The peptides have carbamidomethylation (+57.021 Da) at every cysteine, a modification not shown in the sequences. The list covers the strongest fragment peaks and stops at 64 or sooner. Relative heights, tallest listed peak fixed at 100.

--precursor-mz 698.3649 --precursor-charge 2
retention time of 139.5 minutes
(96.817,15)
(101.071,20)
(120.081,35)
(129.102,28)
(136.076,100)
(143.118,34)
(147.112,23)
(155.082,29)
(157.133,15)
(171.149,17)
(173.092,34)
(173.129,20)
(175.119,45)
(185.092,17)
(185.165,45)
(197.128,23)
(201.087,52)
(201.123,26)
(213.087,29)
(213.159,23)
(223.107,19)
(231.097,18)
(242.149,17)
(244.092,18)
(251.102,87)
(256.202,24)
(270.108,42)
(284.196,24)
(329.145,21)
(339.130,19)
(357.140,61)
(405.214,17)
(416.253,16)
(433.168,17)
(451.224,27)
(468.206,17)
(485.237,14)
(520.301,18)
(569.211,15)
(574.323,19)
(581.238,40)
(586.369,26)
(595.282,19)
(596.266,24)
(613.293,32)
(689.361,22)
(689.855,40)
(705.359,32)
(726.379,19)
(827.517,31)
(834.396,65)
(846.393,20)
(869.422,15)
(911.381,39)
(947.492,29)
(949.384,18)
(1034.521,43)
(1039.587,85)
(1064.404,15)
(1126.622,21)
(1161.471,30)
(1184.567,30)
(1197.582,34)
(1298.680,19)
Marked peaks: 175.119: y1 +R; 586.369: y5; 827.517: y7 +QL; 1039.587: y9 +PD; 520.301: y9++; 1126.622: y10 +S; 1298.680: y12 +GD; 155.082: b2 +PG; 270.108: b3 +D; 357.140: b4 +S; 339.130: b4-H2O; 329.145: a4; 689.361: precursor-H2O++; 689.855: precursor-NH3++; 101.071: imm. Q
Assignment: PGDSPDQLNALIR
Probability: 0.99
PTMs: none
Monoisotopic mass: 1394.7154 Da
Explained intensity: 26%
Backbone bonds with an ion: 7 of 12
Order not shown by the fragments: P5-D6, Q7-L8, N9-I12

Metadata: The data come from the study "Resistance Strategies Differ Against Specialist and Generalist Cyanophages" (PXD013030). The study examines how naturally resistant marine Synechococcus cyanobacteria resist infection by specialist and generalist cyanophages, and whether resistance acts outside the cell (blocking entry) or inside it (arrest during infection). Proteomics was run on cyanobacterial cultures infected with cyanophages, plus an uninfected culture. Proteins extracted in 2% SDC with sonication, reduced, alkylated and digested twice with trypsin, desalted on C18 tips; label-free reverse-phase nanoLC (180 min gradient) on a Q Exactive Plus, positive mode, top-10 HCD. Enzymatic digestion was performed using trypsin. Tandem mass spectra were obtained by HCD.